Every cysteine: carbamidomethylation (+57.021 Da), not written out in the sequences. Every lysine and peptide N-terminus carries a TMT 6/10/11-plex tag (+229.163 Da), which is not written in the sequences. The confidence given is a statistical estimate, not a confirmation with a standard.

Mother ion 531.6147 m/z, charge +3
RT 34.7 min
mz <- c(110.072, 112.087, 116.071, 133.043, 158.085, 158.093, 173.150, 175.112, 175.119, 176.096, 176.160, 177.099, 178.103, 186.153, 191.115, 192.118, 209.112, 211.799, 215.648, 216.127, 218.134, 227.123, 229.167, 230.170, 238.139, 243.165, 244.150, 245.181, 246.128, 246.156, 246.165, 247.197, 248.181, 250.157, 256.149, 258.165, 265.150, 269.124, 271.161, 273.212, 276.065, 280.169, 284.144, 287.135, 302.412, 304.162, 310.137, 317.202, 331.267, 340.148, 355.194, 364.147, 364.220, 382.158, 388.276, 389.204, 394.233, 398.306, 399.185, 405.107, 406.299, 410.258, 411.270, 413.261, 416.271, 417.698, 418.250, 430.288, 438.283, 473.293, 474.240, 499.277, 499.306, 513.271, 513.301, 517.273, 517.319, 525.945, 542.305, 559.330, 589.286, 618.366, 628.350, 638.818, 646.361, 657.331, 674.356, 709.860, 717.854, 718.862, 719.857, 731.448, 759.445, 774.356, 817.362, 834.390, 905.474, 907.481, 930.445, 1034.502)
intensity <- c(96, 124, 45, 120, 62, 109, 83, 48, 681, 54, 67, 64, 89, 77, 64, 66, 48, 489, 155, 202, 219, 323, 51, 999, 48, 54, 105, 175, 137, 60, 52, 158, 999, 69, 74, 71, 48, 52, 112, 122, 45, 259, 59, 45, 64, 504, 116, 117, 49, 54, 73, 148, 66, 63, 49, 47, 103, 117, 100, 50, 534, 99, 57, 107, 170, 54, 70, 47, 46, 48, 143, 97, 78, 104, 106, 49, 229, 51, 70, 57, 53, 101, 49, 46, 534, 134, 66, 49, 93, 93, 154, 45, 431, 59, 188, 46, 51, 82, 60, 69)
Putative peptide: SVTELCDEVRR (confident)
Mods: only the fixed ones
Formula: C62[13C]4H114N19[15N]O23S
Precursor error: +2.0 ppm
Matched intensity: 42%
Backbone bonds with an ion: 9 of 10
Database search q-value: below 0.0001
From protein: Type IV pilus assembly protein PilM (Synpcc7942_2453, Q31KD6)
Residues: 272-282
Taxon: Synechococcus elongatus
Order not fixed by the main ion series: V9-R10
Annotated peaks: {"175.119": "y1", "430.288": "y3", "215.648": "y3++", "559.330": "y4", "280.169": "y4++", "674.356": "y5", "834.390": "y6", "417.698": "y6++", "474.240": "y7++", "589.286": "y9++", "638.818": "y10++", "317.202": "b1", "416.271": "b2", "517.319": "b3", "646.361": "b4", "759.445": "b5", "1034.502": "b7", "709.860": "b10++", "158.093": "y1-NH3", "413.261": "y3-NH3", "542.305": "y4-NH3", "271.161": "y4-H2O++", "657.331": "y5-NH3", "817.362": "y6-NH3", "930.445": "y7-NH3", "499.306": "b3-H2O", "628.350": "b4-H2O", "388.276": "a2", "618.366": "a4", "731.448": "a5", "405.107": "int. CDE", "112.087": "Imm-R-NH3", "133.043": "Imm-C(cam)", "230.170": "tag ion"}

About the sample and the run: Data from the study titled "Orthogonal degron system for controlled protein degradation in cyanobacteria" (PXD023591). Sample origin: Synechococcus elongatus PCC 7942 = FACHB-805. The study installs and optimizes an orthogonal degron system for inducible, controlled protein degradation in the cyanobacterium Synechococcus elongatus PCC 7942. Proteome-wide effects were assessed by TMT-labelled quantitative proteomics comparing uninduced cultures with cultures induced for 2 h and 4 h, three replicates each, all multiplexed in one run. Sample details: strain: PCC 7942; method: TMT labelling, nanoLC-MS/MS Q Exactive HF-X, HCD DDA; mixed conditions: uninduced, 2 h induced, 4 h induced degron system (3 replicates each). Digestion: trypsin.